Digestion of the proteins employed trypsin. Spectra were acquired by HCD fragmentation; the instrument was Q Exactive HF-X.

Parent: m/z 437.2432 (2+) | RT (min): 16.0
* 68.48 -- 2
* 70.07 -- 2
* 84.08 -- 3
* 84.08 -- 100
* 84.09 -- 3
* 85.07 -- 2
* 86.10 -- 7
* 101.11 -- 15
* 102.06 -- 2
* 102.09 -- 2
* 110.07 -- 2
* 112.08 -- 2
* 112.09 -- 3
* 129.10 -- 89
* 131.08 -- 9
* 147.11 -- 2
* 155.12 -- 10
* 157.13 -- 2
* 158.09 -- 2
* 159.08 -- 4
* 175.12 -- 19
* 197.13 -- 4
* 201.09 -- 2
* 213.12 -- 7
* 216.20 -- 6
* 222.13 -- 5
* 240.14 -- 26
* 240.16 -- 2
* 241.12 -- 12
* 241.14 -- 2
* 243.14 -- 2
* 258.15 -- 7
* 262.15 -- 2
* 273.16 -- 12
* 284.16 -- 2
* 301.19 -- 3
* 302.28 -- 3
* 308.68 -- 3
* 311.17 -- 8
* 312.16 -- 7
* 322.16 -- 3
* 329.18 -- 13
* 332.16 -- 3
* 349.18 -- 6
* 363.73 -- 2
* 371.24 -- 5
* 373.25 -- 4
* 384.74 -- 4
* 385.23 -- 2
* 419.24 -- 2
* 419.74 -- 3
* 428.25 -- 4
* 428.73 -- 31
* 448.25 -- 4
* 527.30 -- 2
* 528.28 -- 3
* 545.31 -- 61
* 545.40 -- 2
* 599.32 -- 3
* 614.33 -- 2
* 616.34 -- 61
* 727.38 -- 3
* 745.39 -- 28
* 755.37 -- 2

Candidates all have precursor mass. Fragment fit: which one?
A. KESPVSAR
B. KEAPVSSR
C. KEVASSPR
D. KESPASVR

The peptide is KEAPVSSR (B).

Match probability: 99%
Marked peaks: imm. P = 70.07; imm. K-NH3 = 84.08; a1 = 101.11; imm. E = 102.06; imm. R-NH3 = 112.09; y1-NH3 = 158.09; y1 = 175.12; int PV = 197.13; int EA = 201.09; b2-H2O = 240.14; b2-NH3 = 241.12; b2 = 258.15; y2 = 262.15; y5²⁺ = 273.16; int PVS = 284.16; a3 = 301.19; y6²⁺ = 308.68; b3-H2O = 311.17; b3-NH3 = 312.16; b3 = 329.18; y3-NH3 = 332.16; y3 = 349.18; p-NH3²⁺ = 428.73; y4 = 448.25; y5-H2O = 527.30; y5-NH3 = 528.28; y5 = 545.31; y6-NH3 = 599.32; y6 = 616.34; y7-H2O = 727.38; y7 = 745.39